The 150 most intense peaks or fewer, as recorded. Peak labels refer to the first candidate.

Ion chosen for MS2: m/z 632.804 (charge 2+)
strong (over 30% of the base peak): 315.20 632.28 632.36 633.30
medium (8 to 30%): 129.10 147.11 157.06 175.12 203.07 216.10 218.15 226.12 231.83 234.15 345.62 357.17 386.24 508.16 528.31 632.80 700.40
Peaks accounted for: 147.11: y1, 218.15: y2, 315.20: y3, 386.24: y4, 700.40: y8, 203.07: b2, 129.10: y1-H2O, 632.80: precursor²⁺
Leading candidate: SDSSSTTAAAAPAK
Estimated probability: 0.99
Competing matches: none close
Formula: C50H85N15O23
Calculated monoisotopic mass: 1263.5943 Da
Intensity explained: 33%
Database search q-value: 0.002
Observed mass: 1263.593 Da
Peptide ends: one end was not made by the enzyme
Residues the ladder does not order: S1-D2, S3-T6, T7-A10

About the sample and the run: Organism of origin: Arabidopsis thaliana. The proteins were cleaved with trypsin. MS instrument: Orbitrap Exploris 480 | fragmentation: HCD.